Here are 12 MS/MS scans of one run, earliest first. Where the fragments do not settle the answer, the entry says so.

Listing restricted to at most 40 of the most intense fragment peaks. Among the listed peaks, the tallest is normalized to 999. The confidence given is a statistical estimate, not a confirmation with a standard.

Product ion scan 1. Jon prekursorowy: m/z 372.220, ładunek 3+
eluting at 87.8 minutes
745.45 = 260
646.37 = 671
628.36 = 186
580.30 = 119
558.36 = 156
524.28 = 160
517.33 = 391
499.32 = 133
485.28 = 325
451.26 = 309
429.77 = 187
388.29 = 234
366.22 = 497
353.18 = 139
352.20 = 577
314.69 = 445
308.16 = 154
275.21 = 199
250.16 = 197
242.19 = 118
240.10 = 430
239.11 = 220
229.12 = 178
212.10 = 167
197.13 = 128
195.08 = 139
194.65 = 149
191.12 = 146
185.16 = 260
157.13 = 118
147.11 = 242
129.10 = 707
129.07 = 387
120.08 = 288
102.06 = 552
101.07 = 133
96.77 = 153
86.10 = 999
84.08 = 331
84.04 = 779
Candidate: QQIVEELKK - 99%
Calculated monoisotopic mass: 1113.6394 Da
Fragment ions: y1 147.11, y2 275.21, y3 388.29, y3^2 194.65, y4 517.33, y5 646.37, y6 745.45, y7^2 429.77, y1-H2O 129.10, y4-H2O 499.32, y4-H2O^2 250.16, y5-H2O 628.36, y5-H2O^2 314.69, y8-NH3^2 485.28, b2-H2O 239.11, b2-NH3 240.10, b3-H2O 352.20, b3-NH3 353.18, b4-H2O 451.26, b5-H2O 580.30, a1 101.07, parent-H2O^3 366.22, VE internal 229.12, LK internal 242.19, imm. E-H2O 84.04, imm. K-NH3 84.08, imm. L/I 86.10, imm. E 102.06

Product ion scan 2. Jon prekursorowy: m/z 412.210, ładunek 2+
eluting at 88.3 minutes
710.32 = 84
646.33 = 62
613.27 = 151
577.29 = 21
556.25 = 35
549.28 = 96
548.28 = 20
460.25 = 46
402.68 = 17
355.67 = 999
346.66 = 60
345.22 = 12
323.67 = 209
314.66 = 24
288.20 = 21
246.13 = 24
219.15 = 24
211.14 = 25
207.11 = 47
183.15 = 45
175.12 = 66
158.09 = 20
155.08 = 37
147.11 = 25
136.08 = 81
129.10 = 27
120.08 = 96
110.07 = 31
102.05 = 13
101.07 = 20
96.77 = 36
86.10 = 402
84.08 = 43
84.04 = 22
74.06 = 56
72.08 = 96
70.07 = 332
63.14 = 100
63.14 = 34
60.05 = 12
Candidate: IPGSFM[Oxidation]R - 60%
Fragment ions: y1 175.12, y4 556.25, y5 613.27, y6 710.32, y6^2 355.67, b2 211.14, y1-NH3 158.09, y5-CH4SO 549.28, y6-CH4SO 646.33, y6-CH4SO^2 323.67, y6-H2O^2 346.66, a2 183.15, PG internal 155.08, imm. S 60.05, imm. P 70.07, imm. L/I 86.10, imm. F 120.08

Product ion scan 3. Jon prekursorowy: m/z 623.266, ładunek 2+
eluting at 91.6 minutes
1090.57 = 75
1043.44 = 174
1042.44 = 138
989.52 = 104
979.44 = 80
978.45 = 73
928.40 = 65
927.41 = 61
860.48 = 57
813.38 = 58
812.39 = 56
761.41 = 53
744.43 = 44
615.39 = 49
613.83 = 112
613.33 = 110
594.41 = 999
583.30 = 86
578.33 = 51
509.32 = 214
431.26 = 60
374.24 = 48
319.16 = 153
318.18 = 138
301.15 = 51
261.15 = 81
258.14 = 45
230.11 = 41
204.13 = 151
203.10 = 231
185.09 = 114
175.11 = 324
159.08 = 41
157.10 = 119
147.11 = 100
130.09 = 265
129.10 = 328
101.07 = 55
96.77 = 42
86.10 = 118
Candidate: no reliable match

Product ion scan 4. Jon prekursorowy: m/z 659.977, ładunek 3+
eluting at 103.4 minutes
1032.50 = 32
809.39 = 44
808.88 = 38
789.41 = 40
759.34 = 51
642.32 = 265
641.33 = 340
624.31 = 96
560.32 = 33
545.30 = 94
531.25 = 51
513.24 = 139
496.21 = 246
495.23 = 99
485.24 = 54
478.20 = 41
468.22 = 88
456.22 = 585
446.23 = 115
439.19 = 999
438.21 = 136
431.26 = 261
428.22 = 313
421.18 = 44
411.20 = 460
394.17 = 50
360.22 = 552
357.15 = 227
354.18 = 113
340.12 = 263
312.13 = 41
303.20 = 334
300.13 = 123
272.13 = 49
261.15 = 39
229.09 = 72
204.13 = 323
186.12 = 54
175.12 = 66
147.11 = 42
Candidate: not identified

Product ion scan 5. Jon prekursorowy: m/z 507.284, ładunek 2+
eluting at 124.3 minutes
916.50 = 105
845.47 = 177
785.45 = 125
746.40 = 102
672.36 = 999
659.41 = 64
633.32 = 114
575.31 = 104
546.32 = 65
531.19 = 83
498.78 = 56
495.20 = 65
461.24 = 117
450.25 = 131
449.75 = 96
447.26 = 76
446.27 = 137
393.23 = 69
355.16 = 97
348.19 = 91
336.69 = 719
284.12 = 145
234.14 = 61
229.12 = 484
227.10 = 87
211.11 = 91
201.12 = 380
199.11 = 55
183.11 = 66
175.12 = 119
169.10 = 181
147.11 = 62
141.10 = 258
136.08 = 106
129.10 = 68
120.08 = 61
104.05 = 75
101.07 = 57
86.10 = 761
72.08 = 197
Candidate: EVIPEALSR - 80% / EVIPEAISR - 10%
These differ only by I and L, which have the same mass.
Fragment ions, assuming the first: y1 175.12, y4 446.27, y5 575.31, y6 672.36, y6^2 336.69, y7 785.45, y7^2 393.23, b2 229.12, b2-H2O 211.11, a2 201.12, PE-CO internal 199.11, PE internal 227.10, imm. V 72.08, imm. L/I 86.10

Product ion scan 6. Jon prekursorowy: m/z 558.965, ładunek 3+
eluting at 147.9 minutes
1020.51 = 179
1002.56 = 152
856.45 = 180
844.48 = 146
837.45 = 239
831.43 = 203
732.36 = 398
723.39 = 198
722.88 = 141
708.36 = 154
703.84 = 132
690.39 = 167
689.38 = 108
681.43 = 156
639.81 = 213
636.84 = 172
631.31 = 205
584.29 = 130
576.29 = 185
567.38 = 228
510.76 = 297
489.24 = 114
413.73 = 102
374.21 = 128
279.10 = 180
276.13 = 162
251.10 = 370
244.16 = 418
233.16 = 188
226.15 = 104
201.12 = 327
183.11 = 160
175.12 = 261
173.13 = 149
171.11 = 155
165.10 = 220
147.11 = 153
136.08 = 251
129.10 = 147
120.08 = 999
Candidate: no peptide assigned

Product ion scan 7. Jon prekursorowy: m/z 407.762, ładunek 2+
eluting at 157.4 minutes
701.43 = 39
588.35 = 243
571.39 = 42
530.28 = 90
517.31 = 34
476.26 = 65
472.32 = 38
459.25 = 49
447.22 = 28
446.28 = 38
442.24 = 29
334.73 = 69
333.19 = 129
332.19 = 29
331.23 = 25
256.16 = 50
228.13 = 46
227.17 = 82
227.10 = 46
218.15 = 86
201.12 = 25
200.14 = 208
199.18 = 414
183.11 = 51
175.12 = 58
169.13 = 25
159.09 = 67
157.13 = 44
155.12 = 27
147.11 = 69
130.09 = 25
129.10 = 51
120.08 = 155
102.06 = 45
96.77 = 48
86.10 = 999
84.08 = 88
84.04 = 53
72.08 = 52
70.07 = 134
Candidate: LIAAIWK - 95%
Calculated monoisotopic mass: 813.5113 Da
Fragment ions: y1 147.11, y2 333.19, y3 446.28, y4 517.31, y5 588.35, y6 701.43, b2 227.17, y1-H2O 129.10, y1-NH3 130.09, a2 199.18, IAA internal 256.16, AAIW internal 442.24, imm. K-NH3 84.08, imm. L/I 86.10, imm. W 159.09

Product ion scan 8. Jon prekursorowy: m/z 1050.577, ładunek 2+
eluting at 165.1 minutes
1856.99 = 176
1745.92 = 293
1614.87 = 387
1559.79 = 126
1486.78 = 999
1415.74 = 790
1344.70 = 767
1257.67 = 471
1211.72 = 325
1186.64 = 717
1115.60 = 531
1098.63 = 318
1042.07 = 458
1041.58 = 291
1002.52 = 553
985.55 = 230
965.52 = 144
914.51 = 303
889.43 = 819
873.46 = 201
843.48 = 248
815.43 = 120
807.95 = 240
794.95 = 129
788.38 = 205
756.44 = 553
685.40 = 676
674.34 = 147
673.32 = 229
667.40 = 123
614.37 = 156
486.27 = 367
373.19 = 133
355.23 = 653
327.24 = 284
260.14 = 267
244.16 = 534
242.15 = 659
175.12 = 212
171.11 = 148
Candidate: AVAIMKAASAALITNTNSQPK - 99%
Calculated monoisotopic mass: 2099.1409 Da
Fragment ions: y2 244.16, y6 674.34, y7 788.38, y8 889.43, y9 1002.52, y10 1115.60, y11 1186.64, y12 1257.67, y13 1344.70, y14 1415.74, y15 1486.78, y16 1614.87, y16^2 807.95, y17 1745.92, y17^2 873.46, y19^2 965.52, b2 171.11, b3 242.15, b4 355.23, b5 486.27, b6 614.37, b7 685.40, b8 756.44, b9 843.48, b10 914.51, b11 985.55, b12 1098.63, b13 1211.72, b19 1856.99, b7-H2O 667.40, a4 327.24, MK internal 260.14

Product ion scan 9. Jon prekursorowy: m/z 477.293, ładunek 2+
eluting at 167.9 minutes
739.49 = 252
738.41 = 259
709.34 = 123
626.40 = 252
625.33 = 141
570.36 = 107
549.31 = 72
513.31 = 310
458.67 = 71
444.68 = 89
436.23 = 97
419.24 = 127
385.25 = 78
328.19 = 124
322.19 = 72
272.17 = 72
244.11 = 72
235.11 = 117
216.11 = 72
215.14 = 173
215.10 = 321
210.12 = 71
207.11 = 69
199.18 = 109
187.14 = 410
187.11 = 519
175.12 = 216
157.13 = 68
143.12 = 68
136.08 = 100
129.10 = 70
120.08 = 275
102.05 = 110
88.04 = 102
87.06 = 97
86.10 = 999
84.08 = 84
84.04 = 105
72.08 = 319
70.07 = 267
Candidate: DVLLQLPR - 75% / DVLLGLPAR - 20%
The fragments do not clearly separate these candidates.
Fragment ions, assuming the first: y1 175.12, y2 272.17, y3 385.25, y4 513.31, y5 626.40, b2 215.10, b3 328.19, a1 88.04, a2 187.11, imm. P 70.07, imm. V 72.08, imm. Q-NH3 84.04, imm. L/I 86.10

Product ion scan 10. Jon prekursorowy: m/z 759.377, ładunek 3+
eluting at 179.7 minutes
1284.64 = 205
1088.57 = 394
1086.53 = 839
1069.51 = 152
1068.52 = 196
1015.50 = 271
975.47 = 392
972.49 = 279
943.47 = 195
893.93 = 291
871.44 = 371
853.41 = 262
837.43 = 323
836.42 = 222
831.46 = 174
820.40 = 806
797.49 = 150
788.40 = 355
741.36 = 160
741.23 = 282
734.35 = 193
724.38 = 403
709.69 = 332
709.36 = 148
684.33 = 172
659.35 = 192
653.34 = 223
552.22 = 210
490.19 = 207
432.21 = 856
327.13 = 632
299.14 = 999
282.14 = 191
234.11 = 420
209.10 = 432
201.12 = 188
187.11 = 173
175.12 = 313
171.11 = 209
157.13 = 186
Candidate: unassigned

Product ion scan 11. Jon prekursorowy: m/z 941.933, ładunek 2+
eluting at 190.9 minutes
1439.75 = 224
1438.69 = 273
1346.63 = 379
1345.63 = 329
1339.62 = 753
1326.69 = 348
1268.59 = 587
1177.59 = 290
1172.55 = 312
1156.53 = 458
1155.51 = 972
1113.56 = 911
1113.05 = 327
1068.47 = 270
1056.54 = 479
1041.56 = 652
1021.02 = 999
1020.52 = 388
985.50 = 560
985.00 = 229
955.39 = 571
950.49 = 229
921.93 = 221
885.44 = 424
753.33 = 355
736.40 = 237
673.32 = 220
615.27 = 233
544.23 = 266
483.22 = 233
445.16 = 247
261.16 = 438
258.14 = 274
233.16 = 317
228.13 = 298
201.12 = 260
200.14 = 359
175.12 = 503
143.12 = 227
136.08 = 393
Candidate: DSGGQVALSLSDGFC[Carbamidomethyl]VDR - 90%
Calculated monoisotopic mass: 1881.8527 Da
Fragment ions: y1 175.12, y6 753.33, y8 955.39, y9 1068.47, y10 1155.51, y11 1268.59, y12 1339.62, y13 1438.69, b5 445.16, b6 544.23, b7 615.27

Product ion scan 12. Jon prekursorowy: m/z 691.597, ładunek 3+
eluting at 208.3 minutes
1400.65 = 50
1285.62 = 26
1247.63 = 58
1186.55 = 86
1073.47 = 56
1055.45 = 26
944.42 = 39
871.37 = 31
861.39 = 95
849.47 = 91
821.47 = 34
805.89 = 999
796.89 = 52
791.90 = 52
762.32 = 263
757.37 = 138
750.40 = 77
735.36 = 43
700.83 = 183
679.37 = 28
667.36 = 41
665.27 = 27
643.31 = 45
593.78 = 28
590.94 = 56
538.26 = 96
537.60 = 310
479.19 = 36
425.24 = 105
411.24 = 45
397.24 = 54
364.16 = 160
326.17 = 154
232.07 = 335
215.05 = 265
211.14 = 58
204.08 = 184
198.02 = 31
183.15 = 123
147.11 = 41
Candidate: not identified

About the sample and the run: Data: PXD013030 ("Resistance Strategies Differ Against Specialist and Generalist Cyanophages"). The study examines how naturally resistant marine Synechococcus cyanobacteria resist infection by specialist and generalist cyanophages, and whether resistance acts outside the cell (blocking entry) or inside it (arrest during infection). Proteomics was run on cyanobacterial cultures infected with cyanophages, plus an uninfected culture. The sample: organism: Synechococcus; treatment: cyanophage infection. Proteins were cut into peptides with trypsin. Instrument = Q Exactive; fragmentation = HCD.